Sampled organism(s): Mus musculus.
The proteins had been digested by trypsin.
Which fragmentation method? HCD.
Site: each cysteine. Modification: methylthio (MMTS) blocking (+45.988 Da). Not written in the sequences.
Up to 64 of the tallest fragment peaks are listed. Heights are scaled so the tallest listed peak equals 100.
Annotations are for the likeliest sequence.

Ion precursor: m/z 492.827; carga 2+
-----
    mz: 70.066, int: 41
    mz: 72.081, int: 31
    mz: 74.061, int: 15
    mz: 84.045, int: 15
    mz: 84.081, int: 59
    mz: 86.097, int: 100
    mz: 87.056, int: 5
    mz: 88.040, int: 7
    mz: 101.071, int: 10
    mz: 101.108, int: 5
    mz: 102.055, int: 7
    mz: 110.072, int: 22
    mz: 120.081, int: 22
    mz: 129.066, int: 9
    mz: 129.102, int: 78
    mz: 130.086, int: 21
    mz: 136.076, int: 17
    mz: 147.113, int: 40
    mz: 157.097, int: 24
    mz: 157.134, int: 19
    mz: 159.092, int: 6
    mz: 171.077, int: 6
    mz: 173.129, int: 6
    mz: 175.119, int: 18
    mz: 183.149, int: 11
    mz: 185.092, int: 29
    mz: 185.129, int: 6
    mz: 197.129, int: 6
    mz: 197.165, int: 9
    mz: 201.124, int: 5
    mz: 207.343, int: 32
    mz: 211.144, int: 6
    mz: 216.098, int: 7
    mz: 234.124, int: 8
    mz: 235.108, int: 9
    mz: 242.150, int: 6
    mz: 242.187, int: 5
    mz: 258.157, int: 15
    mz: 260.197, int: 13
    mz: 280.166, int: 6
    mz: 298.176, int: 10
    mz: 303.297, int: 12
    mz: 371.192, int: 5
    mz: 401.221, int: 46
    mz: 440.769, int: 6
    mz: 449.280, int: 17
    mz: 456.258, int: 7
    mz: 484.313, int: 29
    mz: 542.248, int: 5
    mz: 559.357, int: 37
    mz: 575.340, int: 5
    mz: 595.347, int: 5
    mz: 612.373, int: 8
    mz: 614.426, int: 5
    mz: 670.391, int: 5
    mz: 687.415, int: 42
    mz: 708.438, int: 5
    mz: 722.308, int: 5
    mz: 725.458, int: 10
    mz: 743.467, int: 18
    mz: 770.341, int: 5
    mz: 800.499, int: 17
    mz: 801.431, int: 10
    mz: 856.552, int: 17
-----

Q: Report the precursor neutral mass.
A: 983.639 Da, obtained as 2 × (m/z − 1.00728).

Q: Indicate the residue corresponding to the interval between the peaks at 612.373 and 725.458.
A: That is a gap of 113.085, so it matches leucine or isoleucine (L/I) (residue mass 113.084).

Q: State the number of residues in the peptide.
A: Its length is 8 residues.

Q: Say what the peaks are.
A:
ion	m/z
y1 +K	147.113
y2 +L	260.197
y5 +QLL	614.426
y6 +E	743.467
y7 +L	856.552
b2 +KL	242.187
b5 +EQL	612.373
b6 +L	725.458
y1-H2O	129.102
y1-NH3	130.086
b5-NH3	595.347
b5-NH3++	298.176
a1	101.108
precursor-NH3++	484.313
internal LEQ	371.192
imm(E-H2O)	84.045
imm(K-NH3)	84.081
imm(L/I)	86.097
imm(Q)	101.071
imm(E)	102.055

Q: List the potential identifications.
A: KLEQLLLK (very high)

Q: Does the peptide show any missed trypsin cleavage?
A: Missed sites: 1, after K1.

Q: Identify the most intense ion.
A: You are looking at imm(L/I) at m/z 86.097, which corresponds to the immonium ion of leucine or isoleucine.

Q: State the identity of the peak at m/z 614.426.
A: Peak at m/z 614.426, assigned y5: the last 5 residues (QLLLK), charge 1+.

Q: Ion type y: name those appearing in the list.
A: y1, y2, y5, y6 and y7.